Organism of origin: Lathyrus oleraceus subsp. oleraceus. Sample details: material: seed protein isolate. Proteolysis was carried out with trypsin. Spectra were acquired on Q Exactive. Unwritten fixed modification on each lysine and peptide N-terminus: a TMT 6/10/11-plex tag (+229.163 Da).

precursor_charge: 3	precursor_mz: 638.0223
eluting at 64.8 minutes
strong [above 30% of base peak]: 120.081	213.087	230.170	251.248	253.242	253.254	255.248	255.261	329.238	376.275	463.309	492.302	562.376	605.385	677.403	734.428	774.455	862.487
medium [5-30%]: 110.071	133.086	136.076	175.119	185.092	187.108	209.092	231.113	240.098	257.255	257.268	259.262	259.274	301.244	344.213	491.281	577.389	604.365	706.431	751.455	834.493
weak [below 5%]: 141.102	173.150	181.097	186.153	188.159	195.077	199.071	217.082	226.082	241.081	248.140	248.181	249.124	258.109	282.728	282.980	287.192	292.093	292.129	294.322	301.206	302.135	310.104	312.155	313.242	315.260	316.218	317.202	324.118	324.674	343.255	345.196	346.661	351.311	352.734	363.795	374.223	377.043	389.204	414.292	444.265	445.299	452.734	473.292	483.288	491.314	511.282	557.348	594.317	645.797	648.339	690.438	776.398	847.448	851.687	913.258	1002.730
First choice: VYIEQFEPDVSK
Est. probability: 0.99
Could also be: -
Mods: only the fixed ones; Error: +2.9 ppm; Share of listed intensity explained: 60%; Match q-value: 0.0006; Order taken from the database: F6-E7
Interpreted peaks: {"120.081": "imm F", "136.076": "imm Y", "185.092": "internal PD-CO", "187.108": "internal VS", "213.087": "internal PD", "230.170": "cleaved tag", "240.098": "internal EQ-H2O", "258.109": "internal EQ", "301.244": "a1", "302.135": "internal DVS", "312.155": "internal PDV", "329.238": "b1", "376.275": "y1", "445.299": "y2-H2O", "463.309": "y2", "492.302": "b2", "562.376": "y3", "577.389": "a3", "605.385": "b3", "677.403": "y4", "706.431": "a4", "734.428": "b4", "774.455": "y5", "834.493": "a5", "862.487": "b5"}